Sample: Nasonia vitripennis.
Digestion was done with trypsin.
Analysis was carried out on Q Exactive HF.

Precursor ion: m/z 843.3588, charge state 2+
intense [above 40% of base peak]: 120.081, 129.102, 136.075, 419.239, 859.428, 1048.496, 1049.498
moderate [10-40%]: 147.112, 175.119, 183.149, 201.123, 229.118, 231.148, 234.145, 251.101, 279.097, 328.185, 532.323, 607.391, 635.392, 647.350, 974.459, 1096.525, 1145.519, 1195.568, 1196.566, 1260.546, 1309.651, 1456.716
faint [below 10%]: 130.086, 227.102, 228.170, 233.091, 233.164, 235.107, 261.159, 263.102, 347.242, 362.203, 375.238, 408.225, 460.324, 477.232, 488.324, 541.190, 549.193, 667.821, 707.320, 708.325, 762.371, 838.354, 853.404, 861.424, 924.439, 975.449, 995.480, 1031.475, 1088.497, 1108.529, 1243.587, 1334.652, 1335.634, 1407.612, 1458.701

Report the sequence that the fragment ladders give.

At charge 2+, a precursor m/z of 843.3588 gives a neutral mass of 1684.703 Da.

y ladder, starting at 19.018 for water plus a proton, read from the C-terminus:
y1 175.119: +156.101 = R
y3 419.239: +244.120 = perhaps F + P, or L/I + M (order unknown)
y4 532.323: +113.084 = L/I
y5 647.350: +115.027 = D
y6 762.371: +115.021 = D
y7 859.428: +97.057 = P
y8 974.459: +115.031 = D
y9 1088.497: +114.038 = N
y10 1145.519: +57.022 = G
y11 1260.546: +115.027 = D
y12 1407.612: +147.066 = F
From the last y ion up to MH+: 278.10 = perhaps D + Y, or F + M (order unknown)

Take a proton (1.007) as the start and read the b series from the N-terminus:
b2 279.097: +278.090 = perhaps D + Y, or F + M, or M + M(+15.99) (order unknown)
b4 541.190: +262.093 = perhaps D + F, or M + M (order unknown)

From these steps alone: [278.090 Da]FDGNDPDDL[244.120 Da]R. Mass does not tell L from I, so L stands for either.

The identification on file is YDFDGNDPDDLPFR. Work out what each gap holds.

YD accounts for the 278.090 gap (calc. 278.090).
PF accounts for the 244.120 gap (calc. 244.121).
The peptide's calculated mass is 1684.701 Da.

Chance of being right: 99%
Matched peaks: 120.081: imm F; 136.075: imm Y; 175.119: y1; 201.123: internal DL-CO; 229.118: internal DL; 235.107: internal DF-CO; 251.101: a2; 263.102: internal DF; 279.097: b2; 419.239: y3; 532.323: y4; 541.190: b4; 647.350: y5; 762.371: y6; 859.428: y7; 974.459: y8; 1088.497: y9; 1145.519: y10; 1260.546: y11; 1407.612: y12
Likely co-fragmented peptide: KVFLFPLMTEDQSK (2+, m/z 841.94): 147.112: y1; 228.170: b2; 234.145: y2; 362.203: y3; 375.238: b3; 477.232: y4; 488.324: b4; 635.392: b5; 707.320: y6; 838.354: y7; 1048.496: y9; 1195.568: y10